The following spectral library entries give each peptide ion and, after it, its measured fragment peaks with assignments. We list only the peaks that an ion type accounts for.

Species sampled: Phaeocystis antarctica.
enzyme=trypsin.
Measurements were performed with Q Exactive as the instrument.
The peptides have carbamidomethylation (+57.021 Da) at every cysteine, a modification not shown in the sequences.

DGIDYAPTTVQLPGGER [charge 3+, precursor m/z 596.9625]
136.08 29 immonium Y
143.12 4 int GI-CO
155.08 7 int PG
171.11 6 int GI
173.06 4 b2
173.13 6 int TV-CO
175.12 19 y1
181.10 6 y3++
187.07 5 int GE
199.11 5 int PT
201.12 5 int TV
212.10 9 int PGG
228.13 7 int VQ
235.11 7 int YA
251.10 11 int DY-CO
258.13 17 y5++
279.10 11 int DY
286.14 8 b3
341.14 4 int PGGE
350.13 6 int DYA
401.17 8 b4
418.20 16 y4
498.23 12 y5-NH3
515.26 100 y5
527.28 5 int PTTVQ
628.34 23 y6
635.26 8 b6
738.38 5 y7-H2O
739.37 9 y7-NH3
756.40 34 y7
855.46 6 y8
956.51 9 y9
1057.55 5 y10
1154.63 6 y11
How sure: 0.99